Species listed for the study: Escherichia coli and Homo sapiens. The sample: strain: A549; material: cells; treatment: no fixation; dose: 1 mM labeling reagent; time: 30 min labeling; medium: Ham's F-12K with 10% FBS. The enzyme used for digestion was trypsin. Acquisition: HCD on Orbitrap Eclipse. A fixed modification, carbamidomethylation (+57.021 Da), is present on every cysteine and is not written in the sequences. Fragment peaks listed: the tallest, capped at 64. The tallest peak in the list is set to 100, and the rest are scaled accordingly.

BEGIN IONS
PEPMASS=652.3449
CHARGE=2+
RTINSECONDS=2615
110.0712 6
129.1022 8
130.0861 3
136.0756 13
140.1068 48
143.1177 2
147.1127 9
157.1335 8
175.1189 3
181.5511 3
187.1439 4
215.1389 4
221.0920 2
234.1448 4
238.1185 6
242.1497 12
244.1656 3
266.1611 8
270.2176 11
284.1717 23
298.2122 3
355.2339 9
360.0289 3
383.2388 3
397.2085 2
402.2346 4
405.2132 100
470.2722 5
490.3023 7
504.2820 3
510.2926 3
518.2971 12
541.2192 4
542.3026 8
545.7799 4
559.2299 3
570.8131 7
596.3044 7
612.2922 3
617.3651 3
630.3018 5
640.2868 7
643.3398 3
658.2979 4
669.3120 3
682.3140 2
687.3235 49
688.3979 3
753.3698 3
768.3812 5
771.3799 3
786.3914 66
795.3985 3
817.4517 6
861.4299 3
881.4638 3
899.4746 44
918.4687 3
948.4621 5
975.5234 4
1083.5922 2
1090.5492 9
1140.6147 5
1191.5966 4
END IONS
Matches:
1) YGK(+56.03)IVGCSVHK (prob. 90%)
Modifications: propionylation on K3; Precursor mass error: -0.1 ppm; Explained intensity: 72%; Backbone bonds with an ion: 10 of 10; Residues whose order the peaks leave open: none
Peak identities:
mz,ion
110.0712,Imm-H
129.1022,y1-H2O
130.0861,y1-NH3
136.0756,Imm-Y
147.1127,y1
221.0920,b2
242.1497,GK(+56.03) internal
266.1611,y2-H2O
270.2176,K(+56.03)I-CO internal
284.1717,y2
298.2122,K(+56.03)I internal
355.2339,GK(+56.03)I internal
383.2388,y3
405.2132,b3
470.2722,y4
490.3023,a4
518.2971,b4
542.3026,y9 2+
570.8131,y10 2+
612.2922,y5-H2O
617.3651,b5
630.3018,y5
643.3398,precursor-H2O 2+
669.3120,y6-H2O
687.3235,y6
768.3812,y7-H2O
786.3914,y7
881.4638,y8-H2O
899.4746,y8
1083.5922,y9
1140.6147,y10